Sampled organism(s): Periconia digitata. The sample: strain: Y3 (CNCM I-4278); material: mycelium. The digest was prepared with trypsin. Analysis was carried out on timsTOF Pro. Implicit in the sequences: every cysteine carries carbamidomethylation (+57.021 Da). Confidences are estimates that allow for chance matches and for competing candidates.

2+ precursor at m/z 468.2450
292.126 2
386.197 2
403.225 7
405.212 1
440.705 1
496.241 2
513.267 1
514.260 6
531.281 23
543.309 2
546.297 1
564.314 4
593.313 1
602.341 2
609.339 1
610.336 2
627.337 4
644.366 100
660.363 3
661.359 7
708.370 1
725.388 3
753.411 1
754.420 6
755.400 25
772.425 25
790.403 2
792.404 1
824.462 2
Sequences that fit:
1. YQLQLDR - 0.95
Share of listed intensity explained: 85%
Bonds covered: 4 of 6
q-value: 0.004
Protein's organism: Periconia digitata
Fragment assignments:
292.126 2 b2
386.197 2 y3-NH3
403.225 7 y3
405.212 1 b3
440.705 1 none
496.241 2 none
513.267 1 y4-H2O
514.260 6 y4-NH3
531.281 23 y4
543.309 2 none
546.297 1 none
564.314 4 none
593.313 1 none
602.341 2 none
609.339 1 none
610.336 2 none
627.337 4 y5-NH3
644.366 100 y5
660.363 3 none
661.359 7 none
708.370 1 none
725.388 3 none
753.411 1 none
754.420 6 y6-H2O
755.400 25 y6-NH3
772.425 25 y6
790.403 2 none
792.404 1 none
824.462 2 none